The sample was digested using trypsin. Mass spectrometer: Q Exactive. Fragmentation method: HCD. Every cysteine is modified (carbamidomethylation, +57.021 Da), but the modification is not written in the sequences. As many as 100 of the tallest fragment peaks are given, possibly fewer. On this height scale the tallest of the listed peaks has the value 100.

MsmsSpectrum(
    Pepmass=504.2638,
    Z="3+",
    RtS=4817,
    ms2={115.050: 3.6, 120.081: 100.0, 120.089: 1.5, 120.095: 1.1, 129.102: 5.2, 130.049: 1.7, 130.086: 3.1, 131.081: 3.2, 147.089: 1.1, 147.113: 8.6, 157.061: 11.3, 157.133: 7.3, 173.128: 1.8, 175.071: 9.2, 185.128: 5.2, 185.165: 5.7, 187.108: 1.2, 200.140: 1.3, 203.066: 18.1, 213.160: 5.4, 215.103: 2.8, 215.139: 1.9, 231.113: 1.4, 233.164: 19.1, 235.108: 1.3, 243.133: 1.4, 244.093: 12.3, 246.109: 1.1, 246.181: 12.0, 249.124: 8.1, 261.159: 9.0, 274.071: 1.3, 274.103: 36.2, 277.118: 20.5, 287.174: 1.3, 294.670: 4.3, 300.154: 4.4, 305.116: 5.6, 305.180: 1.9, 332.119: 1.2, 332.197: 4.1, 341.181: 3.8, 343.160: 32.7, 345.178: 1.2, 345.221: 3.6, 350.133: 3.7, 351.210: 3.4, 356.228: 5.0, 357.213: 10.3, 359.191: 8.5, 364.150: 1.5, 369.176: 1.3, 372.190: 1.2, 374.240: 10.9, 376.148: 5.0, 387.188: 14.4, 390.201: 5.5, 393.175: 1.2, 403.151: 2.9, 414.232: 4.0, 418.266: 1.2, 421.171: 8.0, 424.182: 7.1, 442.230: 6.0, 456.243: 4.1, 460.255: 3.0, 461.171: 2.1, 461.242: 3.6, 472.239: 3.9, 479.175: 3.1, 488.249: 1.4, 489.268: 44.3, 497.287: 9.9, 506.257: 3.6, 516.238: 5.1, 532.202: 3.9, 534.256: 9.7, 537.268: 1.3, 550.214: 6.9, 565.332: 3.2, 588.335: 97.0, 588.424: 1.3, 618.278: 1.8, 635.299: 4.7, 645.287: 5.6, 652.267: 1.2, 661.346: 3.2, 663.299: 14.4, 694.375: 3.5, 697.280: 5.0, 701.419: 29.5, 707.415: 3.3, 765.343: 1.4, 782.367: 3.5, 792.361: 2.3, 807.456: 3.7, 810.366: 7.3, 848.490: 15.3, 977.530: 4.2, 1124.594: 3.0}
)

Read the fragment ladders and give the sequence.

Precursor (3+) at m/z 504.2638: neutral mass 1509.770 Da.

The y-ion series, read from the C-terminus, with a start of 19.018 (water plus a proton):
y1 147.113: +128.095 = K
y2 246.181: +99.068 = V
y3 374.240: +128.059 = Q
y4 489.268: +115.028 = D
y5 588.335: +99.067 = V
y6 701.419: +113.084 = L/I
y7 848.490: +147.071 = F
y8 977.530: +129.040 = E
y9 1124.594: +147.064 = F
What is left from the last y ion to MH+: 386.18 = residues not identified by this step

Beginning at a proton (1.007), read the b ions from the N-terminus:
b2 203.066: +202.059 = possibly A + M, or D + S
b3 274.103: +71.037 = A
b4 387.188: +113.085 = L/I
b5 534.256: +147.068 = F
b6 663.299: +129.043 = E
b7 810.366: +147.067 = F

From these steps alone: {202.059}ALFEFLVDQVK. Read L as L or I.

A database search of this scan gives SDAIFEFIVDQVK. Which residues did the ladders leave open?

- SD: calculated 202.059, observed 202.059
Its calculated mass is 1509.772 Da, and the precursor gives 1509.770.

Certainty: 99%
Marked peaks: [(120.08, "Imm-F"), (129.10, "y1-H2O"), (130.09, "y1-NH3"), (147.11, "y1"), (157.13, "AI-CO internal"), (175.07, "a2"), (185.13, "AI internal"), (185.17, "IV-CO internal"), (187.11, "VD-CO internal"), (203.07, "b2"), (213.16, "IV internal"), (215.10, "VD internal"), (233.16, "IF-CO internal"), (244.09, "DQ internal"), (246.11, "a3"), (246.18, "y2"), (249.12, "FE-CO internal"), (261.16, "IF internal"), (274.10, "b3"), (277.12, "FE internal"), (294.67, "y5^2"), (300.15, "DAI internal"), (332.20, "AIF internal"), (343.16, "VDQ internal"), (351.21, "y6^2"), (356.23, "y3-H2O"), (357.21, "y3-NH3"), (359.19, "a4"), (369.18, "b4-H2O"), (372.19, "IFE-H2O internal"), (374.24, "y3"), (387.19, "b4"), (390.20, "IFE internal"), (442.23, "VDQV internal"), (456.24, "IVDQ internal"), (461.24, "AIFE internal"), (472.24, "y4-NH3"), (489.27, "y4"), (506.26, "a5"), (534.26, "b5"), (537.27, "IFEF internal"), (588.34, "y5"), (635.30, "a6"), (645.29, "b6-H2O"), (663.30, "b6"), (701.42, "y6"), (782.37, "a7"), (792.36, "b7-H2O"), (810.37, "b7"), (848.49, "y7"), (977.53, "y8"), (1124.59, "y9")]